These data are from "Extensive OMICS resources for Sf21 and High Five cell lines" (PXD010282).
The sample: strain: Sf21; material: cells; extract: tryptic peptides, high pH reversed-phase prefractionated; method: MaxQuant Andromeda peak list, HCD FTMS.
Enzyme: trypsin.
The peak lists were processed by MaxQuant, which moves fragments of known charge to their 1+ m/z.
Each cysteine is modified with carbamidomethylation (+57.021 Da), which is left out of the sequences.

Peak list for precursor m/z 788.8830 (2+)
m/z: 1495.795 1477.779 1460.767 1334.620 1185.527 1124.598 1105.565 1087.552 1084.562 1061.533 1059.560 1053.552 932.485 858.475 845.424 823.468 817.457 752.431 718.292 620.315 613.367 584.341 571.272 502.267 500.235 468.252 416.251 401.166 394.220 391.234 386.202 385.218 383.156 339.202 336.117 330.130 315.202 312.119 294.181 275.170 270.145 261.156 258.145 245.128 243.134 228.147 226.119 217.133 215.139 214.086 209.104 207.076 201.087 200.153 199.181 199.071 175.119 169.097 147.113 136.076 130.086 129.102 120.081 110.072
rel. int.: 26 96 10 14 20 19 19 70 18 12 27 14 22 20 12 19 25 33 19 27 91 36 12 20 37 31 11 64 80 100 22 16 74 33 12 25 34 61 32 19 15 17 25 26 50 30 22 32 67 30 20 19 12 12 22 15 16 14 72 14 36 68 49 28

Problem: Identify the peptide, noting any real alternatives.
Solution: IESDAEDGFPLQQK
P(correct): 90%

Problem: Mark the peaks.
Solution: 120.08 -> immonium F | 129.10 -> y1-H2O | 130.09 -> y1-NH3 | 147.11 -> y1 | 215.14 -> a2 | 243.13 -> b2 | 258.15 -> y2-NH3 | 275.17 -> y2 | 339.20 -> int. PLQ | 385.22 -> y3-H2O | 386.20 -> y3-NH3 | 613.37 -> y5 | 817.46 -> y7 | 932.49 -> y8 | 1061.53 -> y9 | 1334.62 -> y12

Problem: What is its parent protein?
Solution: Polycomb group protein Psc-like (LOC118273308, A0A9R0DQV1, Spodoptera frugiperda), residues 1465 to 1478 (not unique: other genes encoding it, 1).

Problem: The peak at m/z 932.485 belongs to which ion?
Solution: m/z 932.485 is assigned as y8, that is, the last 8 residues (DGFPLQQK), charge 1+.

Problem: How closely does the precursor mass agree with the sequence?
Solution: Taking 788.8781 as the calculated m/z, the error equals +6.2 ppm.